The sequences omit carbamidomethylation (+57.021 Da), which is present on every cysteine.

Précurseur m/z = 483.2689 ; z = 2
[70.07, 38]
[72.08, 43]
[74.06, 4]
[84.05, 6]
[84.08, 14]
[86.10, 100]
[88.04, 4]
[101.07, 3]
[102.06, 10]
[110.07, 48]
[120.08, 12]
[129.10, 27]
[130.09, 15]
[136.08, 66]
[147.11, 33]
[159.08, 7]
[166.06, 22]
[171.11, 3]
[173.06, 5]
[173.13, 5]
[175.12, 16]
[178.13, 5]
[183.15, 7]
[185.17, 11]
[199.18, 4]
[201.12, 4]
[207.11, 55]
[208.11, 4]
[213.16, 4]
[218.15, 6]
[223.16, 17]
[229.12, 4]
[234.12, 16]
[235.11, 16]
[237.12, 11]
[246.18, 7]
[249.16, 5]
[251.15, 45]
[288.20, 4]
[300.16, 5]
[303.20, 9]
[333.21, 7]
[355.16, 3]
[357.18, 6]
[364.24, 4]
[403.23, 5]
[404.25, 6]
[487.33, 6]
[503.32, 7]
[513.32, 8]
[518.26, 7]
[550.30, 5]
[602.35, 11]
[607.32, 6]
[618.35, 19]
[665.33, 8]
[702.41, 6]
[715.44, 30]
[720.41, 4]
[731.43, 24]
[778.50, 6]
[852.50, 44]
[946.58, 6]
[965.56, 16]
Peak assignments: y1 (147.11); y2 (246.18); y3 (333.21); y4 (404.25); y5 (503.32); y6 (618.35); y7 (731.43); b2 (235.11); y1-H2O (129.10); y1-NH3 (130.09); a2 (207.11); internal AS (159.08); internal VA (171.11); internal LD-CO (201.12); internal LD (229.12); imm. V (72.08); imm. K-NH3 (84.08); imm. L/I (86.10); imm. D (88.04); imm. Y (136.08)
ID: AYLDVASVK - 0.99
Modified residues: none | Chemical formula: C44H72N10O14 | Calculated mass: 964.5229 Da | Error: +0.3 ppm | Bonds covered: 7 of 8 | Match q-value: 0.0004 | Species: Streptomyces rimosus | Order taken from the database: A1-Y2

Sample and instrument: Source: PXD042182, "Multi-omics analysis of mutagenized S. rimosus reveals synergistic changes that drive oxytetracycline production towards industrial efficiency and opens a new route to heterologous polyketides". Biological source: Streptomyces rimosus subsp. rimosus. Multi-omics comparison of wild-type Streptomyces rimosus with a classical-mutagenesis oxytetracycline hyperproducer, and a derivative in which the oxytetracycline cluster was deleted, grown in mannitol minimal medium. Label-free proteomes were taken during the oxytetracycline production phase (24 h) in biological triplicates. The runs here are MaxQuant peak-list partitions that each contain spectra from all samples. Sample details: material: cells. enzyme=trypsin. Data acquired on Q Exactive HF. Charge deconvolution was applied to those fragments whose charge was readable.